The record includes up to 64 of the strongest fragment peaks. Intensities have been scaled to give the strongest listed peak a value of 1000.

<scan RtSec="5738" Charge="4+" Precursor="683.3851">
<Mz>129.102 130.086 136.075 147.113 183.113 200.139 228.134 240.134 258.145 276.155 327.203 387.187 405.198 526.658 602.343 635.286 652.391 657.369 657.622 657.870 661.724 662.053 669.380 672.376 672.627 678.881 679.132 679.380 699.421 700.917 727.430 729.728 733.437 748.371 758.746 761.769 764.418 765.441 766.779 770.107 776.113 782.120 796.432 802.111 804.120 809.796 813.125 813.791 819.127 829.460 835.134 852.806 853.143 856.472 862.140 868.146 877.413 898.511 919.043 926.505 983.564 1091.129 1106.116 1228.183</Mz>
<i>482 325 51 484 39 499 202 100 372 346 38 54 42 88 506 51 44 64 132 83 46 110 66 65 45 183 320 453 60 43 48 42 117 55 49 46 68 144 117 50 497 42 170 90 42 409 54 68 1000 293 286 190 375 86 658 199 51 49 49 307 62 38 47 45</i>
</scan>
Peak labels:
| m/z | ion |
|---|---|
| 147.11 | y(1) +K |
| 276.16 | y(2) +E |
| 405.20 | y(3) +E |
| 635.29 | y(5) +TE |
| 748.37 | y(6) +L |
| 877.41 | y(7) +E |
| 602.34 | y(14)^3+ |
| 764.42 | y(18)^3+ |
| 802.11 | y(19)^3+ +L |
| 835.13 | y(20)^3+ +V |
| 228.13 | b(2) +NI |
| 327.20 | b(3) +V |
| 926.51 | b(8) |
| 526.66 | b(13)^3+ |
| 661.72 | b(16)^3+ +YIE |
| 699.42 | b(17)^3+ +L |
| 776.11 | b(19)^3+ +TE |
| 1228.18 | b(20)^2+ +E |
| 819.13 | b(20)^3+ |
| 862.14 | b(21)^3+ +E |
| 129.10 | y(1)-H2O |
| 130.09 | y(1)-NH3 |
| 258.15 | y(2)-H2O |
| 387.19 | y(3)-H2O |
| 919.04 | b(15)-NH3^2+ |
| 983.56 | b(16)-NH3^2+ |
| 200.14 | a(2) |
| 898.51 | a(8) |
| 678.88 | p-H2O^4+ |
| 679.13 | p-NH3^4+ |
| 136.08 | imm. Y |
| 679.38 | p-NH3^4+ M+1 |
Top candidate: NIVLSNREIRLLRYIELTEEEK (confident, 99%)
Error: +1.4 ppm

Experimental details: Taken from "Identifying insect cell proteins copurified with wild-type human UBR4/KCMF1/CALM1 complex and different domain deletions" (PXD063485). Sampled organism(s): Trichoplusia ni. Sample conditions: strain: High Five cells; material: purified recombinant human UBR4/KCMF1/CALM1 complex with copurified insect proteins; extract: HisTrap affinity and size-exclusion purification. The digesting enzyme was trypsin. Instrument and fragmentation method: Orbitrap Exploris 480, HCD.